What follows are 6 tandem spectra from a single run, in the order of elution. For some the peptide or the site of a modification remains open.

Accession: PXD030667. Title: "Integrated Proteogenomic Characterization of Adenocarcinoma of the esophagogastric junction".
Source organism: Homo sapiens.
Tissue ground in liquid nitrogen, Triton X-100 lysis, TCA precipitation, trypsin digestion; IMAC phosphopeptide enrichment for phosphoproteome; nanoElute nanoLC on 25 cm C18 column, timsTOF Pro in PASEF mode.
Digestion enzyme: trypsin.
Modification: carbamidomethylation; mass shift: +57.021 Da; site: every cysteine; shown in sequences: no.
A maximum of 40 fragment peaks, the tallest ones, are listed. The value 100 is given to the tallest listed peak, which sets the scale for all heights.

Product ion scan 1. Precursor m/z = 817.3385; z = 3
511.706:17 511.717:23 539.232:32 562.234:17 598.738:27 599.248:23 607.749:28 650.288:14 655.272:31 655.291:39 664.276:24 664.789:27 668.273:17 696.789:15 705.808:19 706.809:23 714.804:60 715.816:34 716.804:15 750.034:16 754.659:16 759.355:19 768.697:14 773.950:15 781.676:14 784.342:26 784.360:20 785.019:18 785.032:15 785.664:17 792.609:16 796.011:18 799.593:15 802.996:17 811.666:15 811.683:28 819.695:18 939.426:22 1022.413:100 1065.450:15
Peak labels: 1022.413 y9, 511.717 y9^2, 562.234 y10^2, 539.232 b4, 668.273 b5, 607.749 b10^2, 714.804 b12^2, 598.738 b10-H2O^2, 655.291 b11-H2O^2, 705.808 b12-H2O^2, 796.011 precursor-CH4SO^3, 811.666 precursor-NH3^3
Sequence: KRS(+79.97)SECLDGTLTPSDGQSM(+15.99)ER
P(correct): 0.40
Other candidates: KRSS(+79.97)ECLDGTLTPSDGQSM(+15.99)ER (confidence 0.30); KRSSECLDGT(+79.97)LTPSDGQSM(+15.99)ER (confidence 0.10); KRSSECLDGTLT(+79.97)PSDGQSM(+15.99)ER (confidence 0.05)
Too few site-determining ions to place the modification firmly.

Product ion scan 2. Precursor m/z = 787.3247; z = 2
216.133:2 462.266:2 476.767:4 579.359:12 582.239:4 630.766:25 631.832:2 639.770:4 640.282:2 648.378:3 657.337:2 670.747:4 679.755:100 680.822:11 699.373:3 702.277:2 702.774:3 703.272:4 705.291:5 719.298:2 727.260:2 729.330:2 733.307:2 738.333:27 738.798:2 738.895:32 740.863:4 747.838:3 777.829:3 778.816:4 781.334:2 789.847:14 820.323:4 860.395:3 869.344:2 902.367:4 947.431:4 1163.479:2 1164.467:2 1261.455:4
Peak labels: 462.266 y4, 705.291 y5, 820.323 y6, 1261.455 y9, 679.755 y10^2, 216.133 b2, 869.344 b7, 1163.479 y9-H3PO4, 582.239 y9-H3PO4^2, 630.766 y10-H3PO4^2, 670.747 y10-H2O^2, 738.333 precursor-H3PO4^2
Sequence: SKPPYT(+79.97)DY(+79.97)VSTR
P(correct): 0.80

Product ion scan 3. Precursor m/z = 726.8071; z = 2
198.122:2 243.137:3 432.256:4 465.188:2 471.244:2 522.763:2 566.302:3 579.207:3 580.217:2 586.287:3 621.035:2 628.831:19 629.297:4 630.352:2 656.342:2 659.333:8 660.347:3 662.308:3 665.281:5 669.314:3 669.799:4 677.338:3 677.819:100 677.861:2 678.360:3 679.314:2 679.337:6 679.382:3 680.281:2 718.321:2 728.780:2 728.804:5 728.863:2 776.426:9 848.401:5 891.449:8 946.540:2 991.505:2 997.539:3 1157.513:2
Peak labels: 432.256 y4, 776.426 y8, 891.449 y9, 1157.513 y11, 198.122 b2-H3PO4, 579.207 b5-H3PO4, 677.819 precursor-H3PO4^2
Sequence: S(+79.97)KS(+79.97)VDSSLGGLSR
P(correct): 0.90

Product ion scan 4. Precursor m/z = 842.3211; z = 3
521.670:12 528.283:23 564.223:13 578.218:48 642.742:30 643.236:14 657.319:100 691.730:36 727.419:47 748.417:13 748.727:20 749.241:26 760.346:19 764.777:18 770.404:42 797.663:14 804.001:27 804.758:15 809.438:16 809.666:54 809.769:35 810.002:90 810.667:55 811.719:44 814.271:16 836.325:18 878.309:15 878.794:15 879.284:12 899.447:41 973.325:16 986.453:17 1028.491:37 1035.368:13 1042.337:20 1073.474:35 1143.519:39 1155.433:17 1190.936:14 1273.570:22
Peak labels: 528.283 y4, 657.319 y5, 770.404 y6, 899.447 y7, 1028.491 y8, 1143.519 y9, 973.325 b8, 691.730 b11^2, 749.241 b12^2, 1042.337 b9-H3PO4, 521.670 b9-H3PO4^2, 1155.433 b10-H3PO4, 578.218 b10-H3PO4^2, 642.742 b11-H3PO4^2, 764.777 b13-H3PO4^2, 804.758 b13-H2O^2, 809.666 precursor-H3PO4^3, 836.325 precursor-H2O^3, 810.002 precursor-H3PO4^3 M+1
Sequence: ECDHSQTDS(+79.97)LEDEEIEAFYK
P(correct): 0.80
Other candidates: ECDHS(+79.97)QTDSLEDEEIEAFYK (confidence 0.10)
Too few site-determining ions to place the modification firmly.

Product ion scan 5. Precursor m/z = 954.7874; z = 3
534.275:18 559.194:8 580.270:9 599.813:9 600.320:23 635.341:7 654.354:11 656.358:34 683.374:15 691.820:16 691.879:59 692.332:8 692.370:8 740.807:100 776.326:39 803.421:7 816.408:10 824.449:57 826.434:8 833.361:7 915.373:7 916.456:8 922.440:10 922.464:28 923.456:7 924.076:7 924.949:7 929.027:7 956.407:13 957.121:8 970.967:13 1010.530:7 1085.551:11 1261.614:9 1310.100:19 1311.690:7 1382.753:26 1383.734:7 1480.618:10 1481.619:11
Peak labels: 824.449 y8, 580.270 y11^2, 1480.618 y14, 740.807 y14^2, 776.326 y15^2, 816.408 b8, 1085.551 b11, 599.813 b12^2, 1311.690 b13, 656.358 b13^2, 1382.753 b14, 691.879 b14^2, 1310.100 b26^2, 691.820 y14-H3PO4^2, 534.275 b11-H2O^2, 683.374 b14-NH3^2, 803.421 b17-H3PO4^2, 970.967 b20-H3PO4^2, 1481.619 y14 M+1
Sequence: KADTTTPTPTAILAPGS(+79.97)PAS(+79.97)PPGSLEPK
P(correct): 0.90

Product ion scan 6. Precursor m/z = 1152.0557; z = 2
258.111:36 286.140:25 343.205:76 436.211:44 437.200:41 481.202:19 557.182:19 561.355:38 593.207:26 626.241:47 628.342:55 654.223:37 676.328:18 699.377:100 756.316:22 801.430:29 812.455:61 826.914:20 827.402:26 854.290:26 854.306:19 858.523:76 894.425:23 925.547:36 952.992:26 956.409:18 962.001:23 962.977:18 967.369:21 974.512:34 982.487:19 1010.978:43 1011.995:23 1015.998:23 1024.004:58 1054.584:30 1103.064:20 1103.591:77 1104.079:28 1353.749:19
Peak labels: 561.355 y5, 858.523 y8, 258.111 b2, 974.512 y19-H3PO4^2, 436.211 b4-H2O, 437.200 b4-NH3, 1103.064 precursor-H3PO4^2
Sequence: QEPVITDSYSGST(+79.97)PSITSLIK
P(correct): 0.15
Other candidates: QEPVITDSYS(+79.97)GSTPSITSLIK (confidence 0.15); QEPVITDSYSGS(+79.97)TPSITSLIK (confidence 0.10); QEPVITDSY(+79.97)SGSTPSITSLIK (confidence 0.05)
Too few site-determining ions to place the modification firmly.